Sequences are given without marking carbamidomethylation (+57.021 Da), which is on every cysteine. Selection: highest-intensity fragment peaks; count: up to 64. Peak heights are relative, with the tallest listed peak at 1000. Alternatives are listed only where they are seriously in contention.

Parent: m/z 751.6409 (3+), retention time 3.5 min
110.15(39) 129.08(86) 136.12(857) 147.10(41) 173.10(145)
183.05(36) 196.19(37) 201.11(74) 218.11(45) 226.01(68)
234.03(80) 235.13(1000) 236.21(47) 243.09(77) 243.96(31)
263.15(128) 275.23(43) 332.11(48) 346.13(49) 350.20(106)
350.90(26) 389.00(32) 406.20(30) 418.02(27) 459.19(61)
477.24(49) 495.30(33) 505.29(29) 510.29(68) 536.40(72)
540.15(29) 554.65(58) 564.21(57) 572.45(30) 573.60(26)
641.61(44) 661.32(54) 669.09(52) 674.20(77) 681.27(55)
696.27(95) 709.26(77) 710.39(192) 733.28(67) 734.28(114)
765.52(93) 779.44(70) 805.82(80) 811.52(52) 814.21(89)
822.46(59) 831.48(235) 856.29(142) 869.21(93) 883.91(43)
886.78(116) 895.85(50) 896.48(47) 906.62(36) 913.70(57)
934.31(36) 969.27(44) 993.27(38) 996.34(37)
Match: YVSLENQHCEHCNSCTSK
Match confidence: 99%
Other contenders: none
Mods: only the fixed ones; Theoretical neutral mass: 2251.9045 Da; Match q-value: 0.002; Observed mass: 2251.901 Da; Residues the ladder does not order: Y1-V2, N6-Q7, H8-E10, N13-S14, C15-T16
Annotated peaks: 110.15 imm. H, 129.08 y1-H2O, 136.12 imm. Y, 147.10 y1, 234.03 y2, 235.13 a2, 263.15 b2, 332.11 b3-H2O, 350.20 b3, 495.30 y4, 696.27 y6, 710.39 y11++, 765.52 y12-H2O++, 779.44 b12++, 831.48 y13++, 856.29 y7, 886.78 y14-H2O++, 895.85 y14++, 993.27 y8

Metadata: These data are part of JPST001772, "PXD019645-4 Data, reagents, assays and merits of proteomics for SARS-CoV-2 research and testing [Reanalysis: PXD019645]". Proteins were subjected to digestion with trypsin. Instrument | Orbitrap Fusion Lumos. Fragment tolerance: 0.5 m/z.